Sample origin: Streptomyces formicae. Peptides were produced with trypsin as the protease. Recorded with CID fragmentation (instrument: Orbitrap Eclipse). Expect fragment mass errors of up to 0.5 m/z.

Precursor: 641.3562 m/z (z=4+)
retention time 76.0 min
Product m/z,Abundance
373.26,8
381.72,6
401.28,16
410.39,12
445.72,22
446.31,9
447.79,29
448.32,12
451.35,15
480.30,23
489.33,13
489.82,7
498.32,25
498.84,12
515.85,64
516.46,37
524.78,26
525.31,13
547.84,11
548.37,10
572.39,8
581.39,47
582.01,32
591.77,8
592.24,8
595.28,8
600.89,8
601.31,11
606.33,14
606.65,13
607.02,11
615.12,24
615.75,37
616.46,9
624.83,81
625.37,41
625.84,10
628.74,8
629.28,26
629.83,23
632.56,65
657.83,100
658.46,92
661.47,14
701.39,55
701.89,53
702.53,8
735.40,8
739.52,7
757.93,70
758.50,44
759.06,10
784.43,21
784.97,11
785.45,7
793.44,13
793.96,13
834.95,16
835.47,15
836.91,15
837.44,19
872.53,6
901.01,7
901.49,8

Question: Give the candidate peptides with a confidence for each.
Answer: [TMTpro]-VGSLTGASALSGYVTDK[TMTpro]DGR, high, 99%

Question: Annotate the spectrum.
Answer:
mz,ion
657.83,y9(2+)
701.39,y10(2+)
757.93,y11(2+)
793.44,y12(2+)
836.91,y13(2+)
901.01,y15(2+)
548.37,b3
661.47,b4
581.39,b10(2+)
624.83,b11(2+)
834.95,b15(2+)
784.43,b14(2+) or y12-H2O(2+)

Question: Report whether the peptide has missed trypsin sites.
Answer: 1, after K17.

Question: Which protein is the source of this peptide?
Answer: D-alanyl-D-alanine carboxypeptidase (KY5_3125c, A0A291Q9J2), residues 449 to 468.